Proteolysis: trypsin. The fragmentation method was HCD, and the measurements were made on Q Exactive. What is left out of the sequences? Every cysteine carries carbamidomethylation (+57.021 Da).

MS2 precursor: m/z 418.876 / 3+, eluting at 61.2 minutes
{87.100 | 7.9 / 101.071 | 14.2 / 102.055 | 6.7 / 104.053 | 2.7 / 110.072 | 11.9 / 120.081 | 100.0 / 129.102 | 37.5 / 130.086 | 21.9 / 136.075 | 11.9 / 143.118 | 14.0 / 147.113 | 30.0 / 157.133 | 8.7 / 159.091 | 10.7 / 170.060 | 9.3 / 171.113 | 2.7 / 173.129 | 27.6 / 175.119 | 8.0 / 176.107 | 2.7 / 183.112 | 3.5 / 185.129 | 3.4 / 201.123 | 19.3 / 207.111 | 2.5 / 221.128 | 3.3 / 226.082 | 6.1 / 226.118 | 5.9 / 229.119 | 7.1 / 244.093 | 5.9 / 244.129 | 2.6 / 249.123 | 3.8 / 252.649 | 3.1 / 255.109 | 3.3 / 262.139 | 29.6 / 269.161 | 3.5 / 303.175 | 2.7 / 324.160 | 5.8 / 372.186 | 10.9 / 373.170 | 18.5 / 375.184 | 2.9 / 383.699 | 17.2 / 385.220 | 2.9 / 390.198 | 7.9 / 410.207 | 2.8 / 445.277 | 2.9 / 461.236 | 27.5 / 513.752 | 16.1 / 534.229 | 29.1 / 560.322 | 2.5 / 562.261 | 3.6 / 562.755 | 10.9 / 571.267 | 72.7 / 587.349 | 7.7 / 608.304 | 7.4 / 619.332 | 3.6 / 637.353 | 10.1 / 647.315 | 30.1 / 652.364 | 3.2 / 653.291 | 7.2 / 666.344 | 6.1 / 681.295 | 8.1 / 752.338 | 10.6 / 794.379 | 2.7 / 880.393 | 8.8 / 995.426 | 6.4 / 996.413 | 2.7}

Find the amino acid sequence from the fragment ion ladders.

The precursor m/z of 418.876 at charge 3+ translates to a neutral mass of 1253.606 Da.

Stepping through the y ions from the C-terminus, beginning from water plus a proton (19.018):
y1 147.113: +128.095 = K
y2 262.139: +115.026 = D
y3 390.198: +128.059 = Q
y4 461.236: +71.038 = A
y5 608.304: +147.068 = F
Step from the final y ion to the whole peptide (MH+): 646.31 = an unread stretch

b ions, from the N-terminus, starting at a proton (1.007):
b2 229.119: +228.112 = possibly D + L/I, or E + V, or M + P (order not shown)
b3 385.220: +156.101 = R
b5 647.315: +262.095 = possibly D + F, or M + M (order not shown)
b6 794.379: +147.064 = F

Result: [228.112]R[262.095]FAQDK, incomplete where a mass is shown.

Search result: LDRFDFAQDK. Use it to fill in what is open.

- LD: calculated 228.111, observed 228.112
- FD: calculated 262.095, observed 262.095
Peptide mass: 1253.604 Da (calculated).

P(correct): 0.99
Ions assigned: {"147.113": "y1", "262.139": "y2", "390.198": "y3", "461.236": "y4", "608.304": "y5", "513.752": "y8²⁺", "571.267": "y9²⁺", "229.119": "b2", "385.220": "b3", "647.315": "b5", "324.160": "b5²⁺", "794.379": "b6", "129.102": "y1-H2O", "130.086": "y1-NH3", "244.129": "y2-H2O", "372.186": "y3-H2O", "373.170": "y3-NH3", "562.261": "y9-H2O²⁺", "562.755": "y9-NH3²⁺", "201.123": "a2", "244.093": "int QD", "534.229": "int DRFD", "101.071": "imm(Q)", "120.081": "imm(F)"}